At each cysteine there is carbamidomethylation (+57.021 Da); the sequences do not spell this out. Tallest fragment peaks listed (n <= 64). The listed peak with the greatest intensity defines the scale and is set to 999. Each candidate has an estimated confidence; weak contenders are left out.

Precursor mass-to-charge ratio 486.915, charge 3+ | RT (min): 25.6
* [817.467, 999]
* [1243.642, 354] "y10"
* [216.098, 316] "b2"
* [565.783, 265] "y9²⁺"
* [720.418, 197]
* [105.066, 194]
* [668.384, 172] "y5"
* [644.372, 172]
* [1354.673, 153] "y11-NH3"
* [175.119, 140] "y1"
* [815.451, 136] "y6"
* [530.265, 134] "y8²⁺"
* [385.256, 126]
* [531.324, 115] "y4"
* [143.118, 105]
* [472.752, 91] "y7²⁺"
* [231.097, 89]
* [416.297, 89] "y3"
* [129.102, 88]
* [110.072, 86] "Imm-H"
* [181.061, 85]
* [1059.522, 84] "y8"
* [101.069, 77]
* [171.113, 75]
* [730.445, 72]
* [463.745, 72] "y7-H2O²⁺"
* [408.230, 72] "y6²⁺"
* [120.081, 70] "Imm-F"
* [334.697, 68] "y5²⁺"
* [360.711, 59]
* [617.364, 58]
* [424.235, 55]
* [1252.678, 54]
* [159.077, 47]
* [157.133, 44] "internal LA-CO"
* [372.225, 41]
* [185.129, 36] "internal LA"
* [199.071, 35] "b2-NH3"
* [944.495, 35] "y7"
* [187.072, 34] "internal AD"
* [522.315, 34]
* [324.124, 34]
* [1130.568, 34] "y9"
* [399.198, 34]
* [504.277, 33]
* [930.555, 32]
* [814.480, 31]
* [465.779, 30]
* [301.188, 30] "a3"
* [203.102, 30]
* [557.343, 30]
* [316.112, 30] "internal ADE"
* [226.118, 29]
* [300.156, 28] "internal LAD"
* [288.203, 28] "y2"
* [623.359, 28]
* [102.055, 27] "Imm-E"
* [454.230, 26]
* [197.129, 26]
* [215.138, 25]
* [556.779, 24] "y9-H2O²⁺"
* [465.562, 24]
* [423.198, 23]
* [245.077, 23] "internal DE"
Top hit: SQLADEFHDKIR
Match confidence: 0.99
Mods: none; Molecular formula: C63H99N19O21; Theoretical neutral mass: 1457.7263 Da; Intensity explained: 48%; Precursor neutral mass: 1457.723 Da
Looks chimeric with: TGGLSATPLR [z=2] - 159.077 is b2, 385.256 is y3, 557.343 is y5, 644.372 is y6, 814.480 is y8

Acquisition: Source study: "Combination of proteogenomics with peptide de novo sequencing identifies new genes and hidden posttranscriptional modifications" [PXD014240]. Derived from Sordaria macrospora. The proteins underwent trypsin digestion.